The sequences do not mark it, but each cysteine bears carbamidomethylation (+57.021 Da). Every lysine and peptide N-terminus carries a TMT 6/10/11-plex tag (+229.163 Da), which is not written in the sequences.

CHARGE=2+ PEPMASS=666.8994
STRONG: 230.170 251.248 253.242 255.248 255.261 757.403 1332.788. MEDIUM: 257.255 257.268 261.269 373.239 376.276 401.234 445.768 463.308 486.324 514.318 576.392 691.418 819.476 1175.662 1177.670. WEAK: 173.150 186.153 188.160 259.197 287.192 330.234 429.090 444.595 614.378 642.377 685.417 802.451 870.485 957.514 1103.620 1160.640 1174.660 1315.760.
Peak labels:
  230.17 intact tag
  259.20 a1
  287.19 b1
  373.24 a2
  376.28 y1
  401.23 b2
  463.31 y2
  486.32 a3
  514.32 b3
  576.39 y3
  614.38 a4
  642.38 b4
  691.42 y4
  757.40 b5
  802.45 y5-NH3
  819.48 y5
  870.49 b6
  957.51 b7
  1332.79 p
Match: GNIQDLSK
Reliability: high, 99%
Modifications: only the fixed ones
Formula: C52[13C]8H103N13[15N]2O18
Calculated monoisotopic mass: 1331.7815 Da
Precursor error: +2.1 ppm
Explained intensity: 36%
Bond coverage: 7 of 7
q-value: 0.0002
Source protein: Zgc:162944 (A0A3Q2GQL0)
Species: Cyprinodon variegatus
Order taken from the database: none

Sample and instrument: Biological source: Cyprinodon variegatus. Sample conditions: run type: fraction series; material: liver; sex: male; TMT mix: 5 ethinyl estradiol 100 ng/L pools and 5 solvent control (DMSO) pools; time: 7 days exposure. Peptides were produced with trypsin as the protease. Spectra were acquired on LTQ Orbitrap Elite.